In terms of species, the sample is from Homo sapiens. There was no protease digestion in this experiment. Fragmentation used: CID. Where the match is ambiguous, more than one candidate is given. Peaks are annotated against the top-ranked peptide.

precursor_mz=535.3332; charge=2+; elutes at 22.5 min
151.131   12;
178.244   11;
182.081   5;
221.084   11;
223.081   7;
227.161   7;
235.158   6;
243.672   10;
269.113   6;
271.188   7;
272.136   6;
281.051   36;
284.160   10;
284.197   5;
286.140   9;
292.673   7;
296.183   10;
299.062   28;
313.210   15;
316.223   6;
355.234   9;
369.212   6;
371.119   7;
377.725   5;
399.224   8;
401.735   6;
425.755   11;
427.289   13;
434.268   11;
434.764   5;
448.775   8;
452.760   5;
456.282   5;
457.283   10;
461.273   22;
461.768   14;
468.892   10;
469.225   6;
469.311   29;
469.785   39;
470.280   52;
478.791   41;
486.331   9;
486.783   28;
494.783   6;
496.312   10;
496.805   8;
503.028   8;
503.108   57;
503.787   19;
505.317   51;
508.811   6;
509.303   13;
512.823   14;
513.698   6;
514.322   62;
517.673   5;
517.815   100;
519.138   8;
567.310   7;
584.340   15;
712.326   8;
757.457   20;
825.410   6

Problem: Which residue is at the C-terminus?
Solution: Leucine or isoleucine [L/I].

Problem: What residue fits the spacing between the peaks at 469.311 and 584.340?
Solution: The gap equals 115.029 and corresponds to aspartate (D), which has a residue mass of 115.027.

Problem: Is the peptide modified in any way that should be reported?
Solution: Negative.

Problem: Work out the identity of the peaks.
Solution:
ion	m/z
b4-NH3^2	284.160
AVI internal	284.197
DAV internal	286.140
b4^2	292.673
b2-NH3	296.183
b2	313.210
y3	316.223
AVIA internal	355.234
b6-NH3^2	369.212
b6^2	377.725
DAVI internal	399.224
b7-NH3^2	425.755
b7^2	434.268
y8^2	457.283
b8-NH3^2	461.273
b3	469.311
b8^2	469.785
y5	486.331
b4-NH3	567.310
b4	584.340
y7	757.457

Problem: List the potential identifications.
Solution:
1. RRRDAVIAL (confident, 99%)

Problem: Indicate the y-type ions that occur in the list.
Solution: y3, y5, y7 and y8.